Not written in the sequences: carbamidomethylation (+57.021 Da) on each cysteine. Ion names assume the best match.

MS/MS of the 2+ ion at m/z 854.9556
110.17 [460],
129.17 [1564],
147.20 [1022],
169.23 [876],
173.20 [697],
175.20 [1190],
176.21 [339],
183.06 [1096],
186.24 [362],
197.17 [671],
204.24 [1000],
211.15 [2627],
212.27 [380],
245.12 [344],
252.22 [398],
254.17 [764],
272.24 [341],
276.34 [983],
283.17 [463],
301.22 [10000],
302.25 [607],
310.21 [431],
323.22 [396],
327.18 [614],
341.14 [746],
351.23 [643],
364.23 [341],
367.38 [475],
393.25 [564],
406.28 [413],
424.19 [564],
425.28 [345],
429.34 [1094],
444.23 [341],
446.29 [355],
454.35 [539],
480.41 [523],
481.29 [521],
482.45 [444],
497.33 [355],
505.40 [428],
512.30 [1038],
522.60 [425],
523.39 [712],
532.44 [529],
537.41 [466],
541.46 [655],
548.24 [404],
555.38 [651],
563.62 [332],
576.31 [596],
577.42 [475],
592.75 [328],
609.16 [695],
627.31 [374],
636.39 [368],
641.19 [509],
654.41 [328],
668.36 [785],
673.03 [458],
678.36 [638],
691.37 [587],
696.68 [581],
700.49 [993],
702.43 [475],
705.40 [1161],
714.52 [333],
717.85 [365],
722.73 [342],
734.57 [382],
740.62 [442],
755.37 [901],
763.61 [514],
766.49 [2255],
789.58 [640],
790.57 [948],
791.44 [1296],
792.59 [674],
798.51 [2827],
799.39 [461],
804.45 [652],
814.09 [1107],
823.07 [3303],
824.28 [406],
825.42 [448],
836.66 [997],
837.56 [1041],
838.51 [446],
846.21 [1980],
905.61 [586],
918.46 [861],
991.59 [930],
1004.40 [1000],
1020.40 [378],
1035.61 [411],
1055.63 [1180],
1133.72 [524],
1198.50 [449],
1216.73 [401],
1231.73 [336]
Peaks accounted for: 110.17: H immonium, 129.17: y1-H2O+, 147.20: y1+, 183.06: a2+, 186.24: y2-H2O+, 204.24: y2+, 211.15: b2+, 283.17: y3-H2O+, 301.22: y3+, 310.21: b3+, 367.38: b4+, 429.34: y4+, 454.35: b5+, 537.41: b6-H2O+, 555.38: b6+, 576.31: y5+, 636.39: b7-H2O+, 654.41: b7+, 700.49: y13++, 705.40: y6+, 791.44: b8+, 792.59: b8+ iso1, 798.51: y15++, 804.45: y7+, 846.21: parent-H2O++, 905.61: b9+, 918.46: y8+, 1055.63: y9+, 1133.72: b11+
Proposed sequence: IPVGSTVHNVEM(+15.99)KPGK
Conf.: 99%
Mods: oxidation on M12; Formula: C74H125N21O23S; Precursor mass error: -0.7 ppm; Share of listed intensity explained: 45%; Cleavages seen: 15 of 15; Measured neutral mass: 1707.897 Da; Order taken from the database: none

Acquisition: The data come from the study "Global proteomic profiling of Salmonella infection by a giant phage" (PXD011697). organism=Salmonella phage SPN3US. Experimental condition: material: cells; medium: M9CA medium with glucose. Proteins were subjected to digestion with trypsin. The instrument was Orbitrap Fusion Lumos. Fragment tolerance: 0.5 m/z.